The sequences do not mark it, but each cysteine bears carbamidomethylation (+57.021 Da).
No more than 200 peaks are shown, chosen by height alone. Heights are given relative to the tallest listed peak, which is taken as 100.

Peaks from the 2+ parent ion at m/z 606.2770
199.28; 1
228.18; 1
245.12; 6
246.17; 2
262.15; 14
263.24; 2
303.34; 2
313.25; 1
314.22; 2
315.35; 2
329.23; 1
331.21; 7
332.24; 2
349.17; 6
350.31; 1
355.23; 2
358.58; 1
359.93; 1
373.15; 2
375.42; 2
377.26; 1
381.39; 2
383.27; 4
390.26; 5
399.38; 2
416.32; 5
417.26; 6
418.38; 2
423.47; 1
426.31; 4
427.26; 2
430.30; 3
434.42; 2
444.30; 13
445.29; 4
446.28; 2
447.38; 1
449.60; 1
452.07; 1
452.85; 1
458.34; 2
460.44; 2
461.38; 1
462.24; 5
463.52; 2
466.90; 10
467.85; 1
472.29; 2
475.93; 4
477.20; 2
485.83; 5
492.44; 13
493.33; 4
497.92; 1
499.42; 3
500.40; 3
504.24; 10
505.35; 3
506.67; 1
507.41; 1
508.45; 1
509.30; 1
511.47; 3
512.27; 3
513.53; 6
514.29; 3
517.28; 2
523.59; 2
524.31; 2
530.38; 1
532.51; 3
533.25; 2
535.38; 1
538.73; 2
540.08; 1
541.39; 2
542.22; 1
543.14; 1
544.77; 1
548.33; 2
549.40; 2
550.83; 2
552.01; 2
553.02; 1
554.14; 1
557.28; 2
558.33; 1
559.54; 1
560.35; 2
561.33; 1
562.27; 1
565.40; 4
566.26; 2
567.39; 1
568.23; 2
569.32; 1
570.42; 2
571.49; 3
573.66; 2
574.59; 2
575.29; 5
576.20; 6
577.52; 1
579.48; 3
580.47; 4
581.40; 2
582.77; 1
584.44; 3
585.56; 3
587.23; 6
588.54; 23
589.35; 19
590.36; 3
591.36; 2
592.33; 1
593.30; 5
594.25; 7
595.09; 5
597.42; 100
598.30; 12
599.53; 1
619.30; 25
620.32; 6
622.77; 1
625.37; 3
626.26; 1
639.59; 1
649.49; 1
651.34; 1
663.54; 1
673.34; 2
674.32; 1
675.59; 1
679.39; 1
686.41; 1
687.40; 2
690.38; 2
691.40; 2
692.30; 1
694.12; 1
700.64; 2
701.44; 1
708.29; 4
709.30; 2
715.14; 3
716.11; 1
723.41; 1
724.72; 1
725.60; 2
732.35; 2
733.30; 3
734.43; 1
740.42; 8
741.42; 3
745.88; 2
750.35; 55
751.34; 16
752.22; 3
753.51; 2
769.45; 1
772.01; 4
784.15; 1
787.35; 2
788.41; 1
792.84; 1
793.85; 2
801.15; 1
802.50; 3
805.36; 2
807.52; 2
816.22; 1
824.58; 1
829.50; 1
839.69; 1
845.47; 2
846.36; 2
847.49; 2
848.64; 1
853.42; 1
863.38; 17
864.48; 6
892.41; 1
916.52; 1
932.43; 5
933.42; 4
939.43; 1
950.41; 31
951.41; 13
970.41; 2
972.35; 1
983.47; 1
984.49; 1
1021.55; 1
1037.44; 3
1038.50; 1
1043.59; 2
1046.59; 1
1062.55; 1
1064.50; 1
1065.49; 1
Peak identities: [(390.26, "y3"), (504.24, "y4"), (619.30, "y5"), (750.35, "y6"), (863.38, "y7"), (950.41, "y8"), (262.15, "b2"), (349.17, "b3"), (462.24, "b4"), (593.30, "b5"), (708.29, "b6"), (1037.44, "b9"), (373.15, "y3-NH3"), (732.35, "y6-H2O"), (733.30, "y6-NH3"), (932.43, "y8-H2O"), (466.90, "y8-H2O++"), (245.12, "b2-NH3"), (331.21, "b3-H2O"), (444.30, "b4-H2O"), (575.29, "b5-H2O"), (805.36, "b7-NH3"), (597.42, "precursor-H2O++"), (350.31, "b3 M+1"), (505.35, "y4 M+1"), (620.32, "y5 M+1"), (709.30, "b6 M+1"), (734.43, "y6-NH3 M+1"), (751.34, "y6 M+1"), (864.48, "y7 M+1"), (951.41, "y8 M+1"), (1038.50, "b9 M+1")]
Proposed peptide: FNSIMDNSQR, confident, 99%
PTMs: none; Chemical formula: C49H78N16O18S; Precursor error: -0.5 ppm; Intensity explained: 49%; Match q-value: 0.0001; Source protein: SLIT-ROBO Rho GTPase-activating protein 1 (CGI_10021472, K1Q0J3); Stretches of unproven order: F1-N2, S8-Q9

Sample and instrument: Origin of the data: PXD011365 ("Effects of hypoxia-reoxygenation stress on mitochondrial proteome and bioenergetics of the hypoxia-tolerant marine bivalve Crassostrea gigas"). organism=Magallana gigas. Sample conditions: material: gill mitochondria; extract: phosphoprotein-enriched mitochondrial proteins. The digesting enzyme was trypsin. The fragment scans are low resolution (about ±0.5 m/z).